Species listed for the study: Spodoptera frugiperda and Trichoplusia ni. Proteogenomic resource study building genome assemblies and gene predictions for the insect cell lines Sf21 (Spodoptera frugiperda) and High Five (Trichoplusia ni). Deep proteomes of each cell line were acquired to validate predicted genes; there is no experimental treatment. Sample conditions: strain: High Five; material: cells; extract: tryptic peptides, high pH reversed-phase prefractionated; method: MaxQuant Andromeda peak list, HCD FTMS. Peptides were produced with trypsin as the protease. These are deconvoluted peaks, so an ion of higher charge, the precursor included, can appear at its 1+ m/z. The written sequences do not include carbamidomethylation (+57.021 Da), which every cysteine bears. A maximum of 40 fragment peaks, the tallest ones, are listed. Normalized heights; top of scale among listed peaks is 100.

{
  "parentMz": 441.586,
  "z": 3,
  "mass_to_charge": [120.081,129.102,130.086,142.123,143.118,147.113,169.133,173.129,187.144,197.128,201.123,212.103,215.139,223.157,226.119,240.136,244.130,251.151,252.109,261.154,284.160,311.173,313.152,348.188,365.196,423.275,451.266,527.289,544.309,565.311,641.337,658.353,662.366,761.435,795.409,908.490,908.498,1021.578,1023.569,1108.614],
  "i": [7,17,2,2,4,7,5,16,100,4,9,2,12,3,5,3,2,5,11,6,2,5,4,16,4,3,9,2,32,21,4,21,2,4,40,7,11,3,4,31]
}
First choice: TLSLLHNPVSNK
P(correct): 99%
Alternative assignments: none in contention
Modifications: none
Elemental formula: C58H99N17O18
Monoisotopic mass: 1321.7354 Da
Share of listed intensity explained: 84%
Bonds covered: 9 of 11
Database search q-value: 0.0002
Protein's organism: Trichoplusia ni
Measured neutral mass: 1321.736 Da
Peak labels:
* 147.113 = y1
* 261.154 = y2
* 348.188 = y3
* 544.309 = y5
* 658.353 = y6
* 795.409 = y7
* 908.498 = y8
* 1021.578 = y9
* 1108.614 = y10
* 215.139 = b2
* 129.102 = y1-H2O
* 130.086 = y1-NH3
* 244.130 = y2-NH3
* 197.128 = b2-H2O
* 284.160 = b3-H2O
* 761.435 = b7-H2O
* 187.144 = a2
* 173.129 = int(LS-CO)
* 201.123 = int(LS)
* 212.103 = int(NP)
* 223.157 = int(LH-CO)
* 251.151 = int(LH)
* 252.109 = int(HN)
* 311.173 = int(NPV)
* 365.196 = int(LHN)
* 451.266 = int(SLLH)